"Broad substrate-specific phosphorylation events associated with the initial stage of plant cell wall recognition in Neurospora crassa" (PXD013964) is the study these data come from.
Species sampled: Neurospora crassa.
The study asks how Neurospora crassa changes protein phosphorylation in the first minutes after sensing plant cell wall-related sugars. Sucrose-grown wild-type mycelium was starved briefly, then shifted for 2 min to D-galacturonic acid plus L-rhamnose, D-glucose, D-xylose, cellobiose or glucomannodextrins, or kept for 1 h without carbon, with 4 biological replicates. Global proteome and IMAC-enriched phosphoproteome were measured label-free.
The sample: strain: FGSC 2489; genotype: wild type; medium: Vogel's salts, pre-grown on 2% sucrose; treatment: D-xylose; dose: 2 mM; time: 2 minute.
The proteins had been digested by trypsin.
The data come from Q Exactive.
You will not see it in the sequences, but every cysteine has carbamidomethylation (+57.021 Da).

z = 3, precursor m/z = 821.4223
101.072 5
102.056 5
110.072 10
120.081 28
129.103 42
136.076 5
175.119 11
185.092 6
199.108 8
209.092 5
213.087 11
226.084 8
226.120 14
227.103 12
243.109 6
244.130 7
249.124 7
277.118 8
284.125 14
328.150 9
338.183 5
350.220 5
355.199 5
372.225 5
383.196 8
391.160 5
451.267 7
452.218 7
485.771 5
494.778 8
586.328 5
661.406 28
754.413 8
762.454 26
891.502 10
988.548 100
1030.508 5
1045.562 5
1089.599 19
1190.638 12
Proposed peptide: DKKPDAVFENQTTPETPLLYR
Match confidence: secure
Could also be: none in contention
Theoretical neutral mass: 2461.2489 Da
Matched intensity: 82%
From protein: Peroxisomal dehydratase (NCU09138, Q7S2L1)
Organism: Neurospora crassa
Neutral mass: 2461.245 Da
Order not shown by the fragments: D1-K2, P4-V7, F8-Q11, P17-L18
Ion assignments: {"175.119": "y1 +R", "338.183": "y2 +Y", "451.267": "y3 +L", "661.406": "y5 +PL", "762.454": "y6 +T", "891.502": "y7 +E", "988.548": "y8 +P", "494.778": "y8++", "1089.599": "y9 +T", "1190.638": "y10 +T", "244.130": "b2 +DK", "372.225": "b3 +K", "754.413": "b7", "485.771": "y8-H2O++", "226.120": "b2-H2O", "227.103": "b2-NH3", "355.199": "b3-NH3", "185.092": "int. PD-CO", "199.108": "int. TP", "213.087": "int. PD", "243.109": "int. NQ", "249.124": "int. FE-CO", "277.118": "int. FE", "284.125": "int. PDA", "328.150": "int. TPE", "383.196": "int. PDAV", "391.160": "int. FEN", "101.072": "Q immonium", "102.056": "E immonium", "120.081": "F immonium", "136.076": "Y immonium"}